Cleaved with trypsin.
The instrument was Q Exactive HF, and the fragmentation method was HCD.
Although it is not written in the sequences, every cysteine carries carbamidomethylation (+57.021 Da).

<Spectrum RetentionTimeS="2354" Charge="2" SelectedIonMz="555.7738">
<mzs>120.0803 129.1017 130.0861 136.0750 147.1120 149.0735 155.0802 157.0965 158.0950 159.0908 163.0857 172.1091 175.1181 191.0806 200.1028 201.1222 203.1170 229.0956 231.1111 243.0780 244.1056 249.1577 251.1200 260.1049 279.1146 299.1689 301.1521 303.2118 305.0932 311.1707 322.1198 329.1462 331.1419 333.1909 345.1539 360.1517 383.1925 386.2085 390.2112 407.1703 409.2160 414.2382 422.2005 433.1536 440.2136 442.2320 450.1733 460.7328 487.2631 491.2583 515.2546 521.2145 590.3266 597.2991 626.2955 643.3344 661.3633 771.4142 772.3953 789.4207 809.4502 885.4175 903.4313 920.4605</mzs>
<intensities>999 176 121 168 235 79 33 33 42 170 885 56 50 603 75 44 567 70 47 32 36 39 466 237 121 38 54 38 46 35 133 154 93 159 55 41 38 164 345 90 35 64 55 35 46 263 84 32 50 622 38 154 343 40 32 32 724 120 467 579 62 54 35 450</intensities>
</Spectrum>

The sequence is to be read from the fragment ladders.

At charge 2+, a precursor m/z of 555.7738 gives a neutral mass of 1109.533 Da.

Series: y; read from: C-terminus; start: water plus a proton (19.018):
y1 147.1120: +128.0942 = K
y2 333.1909: +186.0789 = W
y3 390.2112: +57.0203 = G
y4 491.2583: +101.0471 = T
y5 590.3266: +99.0683 = V
y6 661.3633: +71.0367 = A
y7 789.4207: +128.0574 = Q
y8 920.4605: +131.0398 = M
Step from the final y ion to the whole peptide (MH+): 190.08 = F with the terminal +43.01

Series: b; read from: N-terminus; start: a proton (1.007):
b1 191.0806: +190.0733 = F with the terminal +43.01
b2 322.1198: +131.0392 = M
b3 450.1733: +128.0535 = Q
b4 521.2145: +71.0412 = A

Sequence matched: [+43.0058]-FMQAVTGWK (theoretical mass 1109.533 Da).

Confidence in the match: 85%
Peak labels: 120.0803 -> F immonium, 129.1017 -> y1-H2O, 130.0861 -> y1-NH3, 147.1120 -> y1, 159.0908 -> W immonium, 163.0857 -> a1, 191.0806 -> b1, 200.1028 -> internal QA, 201.1222 -> internal VT, 244.1056 -> internal GW, 260.1049 -> internal MQ, 299.1689 -> internal QAV, 322.1198 -> b2, 331.1419 -> internal MQA, 333.1909 -> y2, 345.1539 -> internal TGW, 386.2085 -> y7-H2O++, 390.2112 -> y3, 433.1536 -> b3-NH3, 450.1733 -> b3, 460.7328 -> y8++, 491.2583 -> y4, 521.2145 -> b4, 590.3266 -> y5, 661.3633 -> y6, 771.4142 -> y7-H2O, 772.3953 -> y7-NH3, 789.4207 -> y7, 903.4313 -> y8-NH3, 920.4605 -> y8